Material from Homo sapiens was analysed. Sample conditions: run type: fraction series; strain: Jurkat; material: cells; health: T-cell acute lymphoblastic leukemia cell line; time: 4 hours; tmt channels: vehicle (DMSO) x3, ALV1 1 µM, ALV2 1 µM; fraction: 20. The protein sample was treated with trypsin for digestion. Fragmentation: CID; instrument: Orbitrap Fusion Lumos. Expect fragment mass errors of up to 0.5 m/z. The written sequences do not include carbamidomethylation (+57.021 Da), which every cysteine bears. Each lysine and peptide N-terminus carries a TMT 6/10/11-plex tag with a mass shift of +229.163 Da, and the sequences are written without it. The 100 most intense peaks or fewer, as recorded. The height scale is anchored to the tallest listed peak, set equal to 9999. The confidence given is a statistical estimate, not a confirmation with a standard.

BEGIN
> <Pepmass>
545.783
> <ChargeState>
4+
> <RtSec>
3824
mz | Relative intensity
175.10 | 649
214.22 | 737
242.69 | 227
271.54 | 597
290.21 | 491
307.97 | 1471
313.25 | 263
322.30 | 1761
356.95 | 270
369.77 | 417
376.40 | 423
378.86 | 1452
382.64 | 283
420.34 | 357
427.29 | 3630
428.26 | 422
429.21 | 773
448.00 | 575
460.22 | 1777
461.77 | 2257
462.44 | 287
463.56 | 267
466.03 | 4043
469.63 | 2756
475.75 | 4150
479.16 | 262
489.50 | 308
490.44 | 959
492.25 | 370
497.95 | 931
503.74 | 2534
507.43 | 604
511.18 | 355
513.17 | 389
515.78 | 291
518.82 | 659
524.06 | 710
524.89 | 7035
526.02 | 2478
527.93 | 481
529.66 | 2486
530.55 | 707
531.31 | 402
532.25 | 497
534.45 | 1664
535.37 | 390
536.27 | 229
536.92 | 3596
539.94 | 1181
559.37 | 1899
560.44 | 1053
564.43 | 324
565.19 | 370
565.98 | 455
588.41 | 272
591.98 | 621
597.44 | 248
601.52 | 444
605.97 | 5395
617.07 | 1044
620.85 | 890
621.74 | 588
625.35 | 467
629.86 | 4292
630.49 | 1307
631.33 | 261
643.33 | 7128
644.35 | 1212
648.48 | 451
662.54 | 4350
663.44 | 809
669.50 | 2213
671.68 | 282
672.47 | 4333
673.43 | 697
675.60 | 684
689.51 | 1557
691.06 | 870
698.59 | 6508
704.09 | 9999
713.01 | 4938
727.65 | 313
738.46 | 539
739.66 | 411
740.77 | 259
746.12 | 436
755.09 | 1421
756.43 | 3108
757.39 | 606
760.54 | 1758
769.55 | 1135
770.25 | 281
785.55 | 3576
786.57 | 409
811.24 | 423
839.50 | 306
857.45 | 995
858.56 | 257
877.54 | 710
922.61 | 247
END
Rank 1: GNTGIIHGACLTLTDHDR, 0.99
Formula: C88[13C]4H151N28[15N]O30S | Calculated monoisotopic mass: 2179.1007 Da | Intensity explained: 62% | Cleavages seen: 12 of 17 | Source protein: Trafficking protein particle complex subunit 8 (TRAPPC8, Q9Y2L5) | Location: 330-347 | Species: Homo sapiens | Precursor neutral mass: 2179.103 Da | Residues whose order the peaks leave open: G1-G4, A9-C10, T14-D15
Peak annotations:
| m/z | ion |
|---|---|
| 704.09 | b12-H2O^2 |
| 643.33 | y5 |
| 698.59 | y12^2 |
| 605.97 | b10^2 |
| 713.01 | b12^2 |
| 662.54 | b11^2 |
| 672.47 | b5 |
| 629.86 | y11^2 |
| 466.03 | y12^3 |
| 427.29 | y3 |
| 785.55 | b6 |
| 756.43 | y6 |
| 503.74 | y13^3 |
| 461.77 | b7^2 |
| 669.50 | b17^3 |
| 559.37 | b4 |
| 322.30 | y5^2 |
| 760.54 | b13-H2O^2 |
| 689.51 | y12-H2O^2 |
| 378.86 | y6^2 |
| 755.09 | y13^2 |
| 644.35 | y5 iso1 |
| 769.55 | b13^2 |
| 857.45 | y7 |
| 490.44 | b8^2 |
| 620.85 | y11-H2O^2 |
| 877.54 | b15^2 |
| 673.43 | b5 iso1 |
| 175.10 | y1 |
| 757.39 | y6 iso1 |
| 738.46 | y6-H2O |
| 290.21 | y2 |
| 428.26 | y3 iso1 |
| 786.57 | b6 iso1 |
| 839.50 | y7-H2O |
| 858.56 | y7 iso1 |
| 922.61 | b7 |